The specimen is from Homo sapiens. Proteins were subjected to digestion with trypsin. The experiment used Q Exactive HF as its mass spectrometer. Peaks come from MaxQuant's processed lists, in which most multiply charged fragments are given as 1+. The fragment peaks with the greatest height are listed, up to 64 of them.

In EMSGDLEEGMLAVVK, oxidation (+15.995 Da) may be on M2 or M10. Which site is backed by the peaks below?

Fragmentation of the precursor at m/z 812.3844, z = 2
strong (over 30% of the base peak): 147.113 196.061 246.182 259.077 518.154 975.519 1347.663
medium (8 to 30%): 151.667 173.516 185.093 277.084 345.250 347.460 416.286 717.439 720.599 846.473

Site assignment: M2 (EM[+15.9949]SGDLEEGMLAVVK). It is M2, and not M10, that fits b2 at 277.084, y9 at 975.519 and y13 at 1347.663.

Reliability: 99%
What each peak is:
mz,ion
147.11,y1
246.18,y2
259.08,b2-H2O
277.08,b2
345.25,y3
416.29,y4
518.15,b5-H2O
717.44,y7
846.47,y8
975.52,y9
1347.66,y13